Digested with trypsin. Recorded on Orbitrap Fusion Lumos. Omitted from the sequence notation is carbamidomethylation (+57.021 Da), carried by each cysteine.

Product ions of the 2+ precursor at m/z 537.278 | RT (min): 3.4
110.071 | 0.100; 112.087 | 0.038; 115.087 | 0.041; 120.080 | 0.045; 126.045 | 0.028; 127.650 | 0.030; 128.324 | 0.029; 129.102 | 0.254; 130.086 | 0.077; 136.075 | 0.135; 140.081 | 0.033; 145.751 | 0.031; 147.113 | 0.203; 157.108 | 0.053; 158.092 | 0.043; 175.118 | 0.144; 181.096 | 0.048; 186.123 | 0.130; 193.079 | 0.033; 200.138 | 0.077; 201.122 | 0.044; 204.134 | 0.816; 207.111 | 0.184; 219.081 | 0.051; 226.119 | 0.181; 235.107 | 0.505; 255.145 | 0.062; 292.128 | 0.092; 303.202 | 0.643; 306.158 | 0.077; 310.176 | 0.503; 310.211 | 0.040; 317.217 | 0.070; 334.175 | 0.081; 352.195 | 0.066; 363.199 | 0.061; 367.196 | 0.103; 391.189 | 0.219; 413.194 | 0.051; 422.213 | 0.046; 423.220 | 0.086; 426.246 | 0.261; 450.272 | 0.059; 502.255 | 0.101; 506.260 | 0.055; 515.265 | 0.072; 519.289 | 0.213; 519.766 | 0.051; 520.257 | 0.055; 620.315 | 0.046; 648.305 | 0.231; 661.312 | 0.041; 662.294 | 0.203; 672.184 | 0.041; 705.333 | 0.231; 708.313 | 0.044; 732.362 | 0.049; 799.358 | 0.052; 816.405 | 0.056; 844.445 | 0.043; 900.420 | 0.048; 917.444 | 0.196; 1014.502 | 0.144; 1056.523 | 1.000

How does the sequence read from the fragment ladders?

With a charge of 2+, the precursor at m/z 537.278 amounts to 1072.541 Da as a neutral molecule.

The y series goes from the C-terminus, and its starting value is water plus a proton (19.018):
y1 175.118: +156.100 = R
y ion 426.246: +251.128 = a stretch that the mass alone does not identify
y ion 816.405: +390.159 = a stretch that the mass alone does not identify
y ion 917.444: +101.039 = T
The whole peptide (MH+) lies 156.10 above the last y ion, matching R

From the N-terminus, the b series, with one proton (1.007) as its origin:
b ion 648.305: +647.298 = a stretch that the mass alone does not identify
b ion 705.333: +57.028 = G
(MH+ - H2O) less the final b ion: 350.21 = a stretch that the mass alone does not identify

The complement of y 175.118 lies 194.11 from b 705.333: tentatively P + P

From these steps alone: RT<gap 390.159>G<gap 194.11>R.

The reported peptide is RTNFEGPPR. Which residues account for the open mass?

NFE weighs 390.154, for the gap of 390.159.
PP weighs 194.106, for the gap of 194.11.
Whole peptide: calculated 1072.541 Da, measured 1072.541.

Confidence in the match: 0.99
Annotation:
* 175.118 = y1 +R
* 426.246 = y4 +GPP
* 816.405 = y7 +NFE
* 917.444 = y8 +T
* 648.305 = b5
* 705.333 = b6 +G
* 157.108 = y1-18
* 158.092 = y1-17
* 255.145 = y2-17
* 352.195 = y3-17
* 799.358 = y7-17
* 900.420 = y8-17
* 620.315 = a5
* 112.087 = R-17 immonium
* 120.080 = F immonium